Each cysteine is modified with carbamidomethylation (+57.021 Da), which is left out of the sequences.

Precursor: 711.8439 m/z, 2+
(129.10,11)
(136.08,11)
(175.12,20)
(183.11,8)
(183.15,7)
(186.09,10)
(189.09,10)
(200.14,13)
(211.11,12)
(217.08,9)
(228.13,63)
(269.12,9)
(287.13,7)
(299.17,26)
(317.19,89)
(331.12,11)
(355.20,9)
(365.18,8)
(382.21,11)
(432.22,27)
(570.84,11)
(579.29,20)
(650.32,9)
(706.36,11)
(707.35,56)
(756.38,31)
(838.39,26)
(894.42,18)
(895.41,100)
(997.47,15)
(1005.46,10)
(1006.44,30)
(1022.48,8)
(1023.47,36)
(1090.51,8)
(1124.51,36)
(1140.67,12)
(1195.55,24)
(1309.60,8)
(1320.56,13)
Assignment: INATQGMGAFN[Deamidated]AAR
Reliability: near certain, 99%
Mods: deamidation on N11
Monoisotopic mass: 1421.6721 Da
Precursor mass error: +0.8 ppm
Intensity explained: 74%
Bonds covered: 12 of 13
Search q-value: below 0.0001
Annotation:
- y1, 175.12
- int. NA, 186.09
- a2, 200.14
- b2-NH3, 211.11
- b2, 228.13
- int. NAT-H2O, 269.12
- int. NAT, 287.13
- b3, 299.17
- y3, 317.19
- b4-H2O, 382.21
- y4, 432.22
- y5, 579.29
- y6, 650.32
- y7, 707.35
- y8, 838.39
- y9, 895.41
- y10-NH3, 1006.44
- y10, 1023.47
- y11, 1124.51
- y12, 1195.55
- y13, 1309.60

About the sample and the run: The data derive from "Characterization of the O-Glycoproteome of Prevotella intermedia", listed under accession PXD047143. This one is from Prevotella intermedia ATCC 25611 = DSM 20706. Enzymatic digestion was performed using trypsin. The peptides were measured on Orbitrap Fusion Lumos.